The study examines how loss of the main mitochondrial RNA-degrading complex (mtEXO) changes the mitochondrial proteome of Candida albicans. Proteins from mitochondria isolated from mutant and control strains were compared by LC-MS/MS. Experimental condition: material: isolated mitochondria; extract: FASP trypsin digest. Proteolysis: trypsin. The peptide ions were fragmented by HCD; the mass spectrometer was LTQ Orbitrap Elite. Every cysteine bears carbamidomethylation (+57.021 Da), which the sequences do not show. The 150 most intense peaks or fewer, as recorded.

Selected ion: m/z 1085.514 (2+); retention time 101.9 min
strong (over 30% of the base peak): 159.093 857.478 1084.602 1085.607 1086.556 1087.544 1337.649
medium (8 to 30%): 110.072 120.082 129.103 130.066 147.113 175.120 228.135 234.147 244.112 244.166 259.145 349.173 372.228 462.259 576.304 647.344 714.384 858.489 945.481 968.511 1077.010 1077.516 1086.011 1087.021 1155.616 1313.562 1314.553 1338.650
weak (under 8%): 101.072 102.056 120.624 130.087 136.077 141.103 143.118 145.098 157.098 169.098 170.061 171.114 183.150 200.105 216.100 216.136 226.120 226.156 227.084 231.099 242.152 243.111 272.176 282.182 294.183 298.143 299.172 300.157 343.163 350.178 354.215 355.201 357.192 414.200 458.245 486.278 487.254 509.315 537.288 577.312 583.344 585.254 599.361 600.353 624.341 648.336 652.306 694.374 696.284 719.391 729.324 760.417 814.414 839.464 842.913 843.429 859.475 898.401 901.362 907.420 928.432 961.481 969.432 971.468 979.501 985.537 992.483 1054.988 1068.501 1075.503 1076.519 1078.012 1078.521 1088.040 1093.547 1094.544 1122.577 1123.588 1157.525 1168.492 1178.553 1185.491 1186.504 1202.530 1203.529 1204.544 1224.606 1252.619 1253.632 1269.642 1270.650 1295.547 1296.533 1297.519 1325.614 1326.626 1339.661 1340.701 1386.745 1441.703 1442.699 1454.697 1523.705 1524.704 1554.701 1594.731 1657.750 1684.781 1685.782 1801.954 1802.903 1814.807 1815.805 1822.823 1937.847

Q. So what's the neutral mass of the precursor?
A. Taking the proton mass 1.00728 off the m/z and then multiplying by 2 gives 2169.013 Da.

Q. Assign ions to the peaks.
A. 147.113 y1, 234.147 y2, 349.173 y3, 462.259 y4, 576.304 y5, 647.344 y6, 760.417 y7, 857.478 y8, 985.537 y9, 1122.577 y10, 1269.642 y11, 1441.703 y13, 1684.781 y15, 842.913 y15 2+, 907.420 y16 2+, 992.483 y18 2+, 244.112 b2, 357.192 b3, 729.324 b6, 901.362 b8, 1185.491 b10, 1313.562 b11, 1523.705 b13, 1594.731 b14, 129.103 y1-H2O, 130.087 y1-NH3, 216.136 y2-H2O, 839.464 y8-H2O, 968.511 y9-NH3, 1252.619 y11-NH3, 1168.492 b10-NH3, 1295.547 b11-H2O, 1296.533 b11-NH3, 1076.519 p-H2O 2+, 1077.010 p-NH3 2+, 143.118 GI-CO internal, 171.114 GI internal, 226.120 QP internal, 228.135 NL internal, 282.182 PLA internal, 299.172 LAN internal, 300.157 GIE internal, 343.163 NLD internal, 414.200 GIEN internal, 509.315 PLANL internal, 624.341 PLANLD internal, 101.072 Q immonium, 102.056 E immonium, 110.072 H immonium, 120.082 F immonium, 159.093 W immonium, 350.178 y3 isotope, 577.312 y5 isotope, 858.489 y8 isotope, 1077.516 p-NH3 2+ isotope, 1078.012 p-NH3 2+ 2nd isotope, 1078.521 p-NH3 2+ 3rd isotope, 1123.588 y10 isotope, 1186.504 b10 isotope, 1253.632 y11-NH3 isotope, 1270.650 y11 isotope, 1442.699 y13 isotope, 1524.704 b13 isotope, 1685.782 y15 isotope

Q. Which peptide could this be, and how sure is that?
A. WGIENEGDFHQPLANLDSK (90%)

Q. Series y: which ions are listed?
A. y1, y2, y3, y4, y5, y6, y7, y8, y9, y10, y11, y13, y15, y16 and y18.

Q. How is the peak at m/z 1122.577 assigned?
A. m/z 1122.577 = y10; the last 10 residues (HQPLANLDSK), charge 1+.